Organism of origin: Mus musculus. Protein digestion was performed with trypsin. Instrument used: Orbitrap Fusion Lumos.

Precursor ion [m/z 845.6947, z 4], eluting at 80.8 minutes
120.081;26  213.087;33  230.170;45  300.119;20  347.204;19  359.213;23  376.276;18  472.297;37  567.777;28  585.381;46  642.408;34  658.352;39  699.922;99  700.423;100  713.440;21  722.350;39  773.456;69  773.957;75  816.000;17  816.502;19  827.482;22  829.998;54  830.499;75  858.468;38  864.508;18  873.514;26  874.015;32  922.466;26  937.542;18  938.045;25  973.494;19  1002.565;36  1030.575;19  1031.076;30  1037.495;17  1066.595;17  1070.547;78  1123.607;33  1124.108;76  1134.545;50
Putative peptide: [TMT6plex]-ELIQNVK[TMT6plex]DFLSQEGADPDSIEM[Oxidation]VATR
Estimated probability: 0.99
Modified residues: a TMT 6/10/11-plex tag on the N-terminus, a TMT 6/10/11-plex tag on K7 and oxidation on M22
Molecular formula: C140[13C]8H241N35[15N]2O50S
Theoretical neutral mass: 3378.7383 Da
Protein match: Laminin subunit beta-2 (Lamb2, Q61292)
Position in protein: 1515-1540
Species: Mus musculus
Neutral mass: 3378.750 Da
Ions assigned: [(120.081, "imm F"), (213.087, "DP internal"), (230.170, "whole tag"), (300.119, "PDS internal"), (347.204, "y3+"), (359.213, "b1+"), (472.297, "b2+"), (567.777, "y10++"), (585.381, "b3+"), (642.408, "b7++"), (658.352, "y6-CH4SO+"), (699.922, "b8++"), (700.423, "b8++ 13C"), (713.440, "b4+"), (722.350, "y6+"), (773.456, "b9++"), (773.957, "b9++ 13C"), (827.482, "b5+"), (829.998, "b10++"), (830.499, "b10++ 13C"), (858.468, "y8-CH4SO+"), (864.508, "b11-H2O++"), (873.514, "b11++"), (874.015, "b11++ 13C"), (922.466, "y8+"), (937.542, "b12++"), (938.045, "b12++ 13C"), (973.494, "y9-CH4SO+"), (1030.575, "b14++"), (1031.076, "b14++ 13C"), (1037.495, "y9+"), (1070.547, "y10-CH4SO+"), (1123.607, "b16++"), (1124.108, "b16++ 13C"), (1134.545, "y10+")]